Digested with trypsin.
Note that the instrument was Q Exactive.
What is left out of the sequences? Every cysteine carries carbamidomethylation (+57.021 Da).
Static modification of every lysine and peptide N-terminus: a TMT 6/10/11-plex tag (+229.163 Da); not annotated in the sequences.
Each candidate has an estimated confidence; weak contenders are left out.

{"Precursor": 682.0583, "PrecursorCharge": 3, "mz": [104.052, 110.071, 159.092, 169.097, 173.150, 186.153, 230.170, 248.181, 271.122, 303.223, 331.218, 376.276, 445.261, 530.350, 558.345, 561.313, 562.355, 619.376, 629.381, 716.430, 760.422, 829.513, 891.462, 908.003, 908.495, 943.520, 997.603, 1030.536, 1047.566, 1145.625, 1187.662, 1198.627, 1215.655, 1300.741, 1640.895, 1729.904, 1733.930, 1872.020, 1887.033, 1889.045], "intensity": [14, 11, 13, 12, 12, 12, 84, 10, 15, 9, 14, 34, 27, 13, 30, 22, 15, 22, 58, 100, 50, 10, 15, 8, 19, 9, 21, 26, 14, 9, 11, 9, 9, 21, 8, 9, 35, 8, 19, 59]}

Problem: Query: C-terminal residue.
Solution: Lysine [K].

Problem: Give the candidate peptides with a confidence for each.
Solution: TNLAMMRPALPGWK, probability 0.99

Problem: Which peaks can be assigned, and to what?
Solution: 716.430 [y4+]; 230.170 [cleaved tag]; 629.381 [b4+]; 760.422 [b5+]; 376.276 [y1+]; 558.345 [b3+]; 445.261 [b2+]; 1030.536 [b7-NH3+]; 619.376 [y3+]; 997.603 [y7+]; 562.355 [y2+]; 891.462 [b6+]; 104.052 [immonium M]; 1047.566 [b7+]; 331.218 [b1+]; 159.092 [immonium W]; 530.350 [a3+]; 169.097 [int PA]; 1187.662 [a9+]; 829.513 [y5+]; 303.223 [a1+]; 1215.655 [b9+]; 1198.627 [b9-NH3+]

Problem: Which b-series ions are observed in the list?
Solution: b1, b2, b3, b4, b5, b6, b7 and b9.

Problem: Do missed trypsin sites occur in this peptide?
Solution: Zero.

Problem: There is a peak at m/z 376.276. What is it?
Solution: The ion observed at m/z 376.276 is y1+. It represents the last residue (K), charge 1+.

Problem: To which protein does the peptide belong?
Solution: Phosphoenolpyruvate carboxykinase [GTP], mitochondrial (PCK2, Q16822), residues 309 to 322.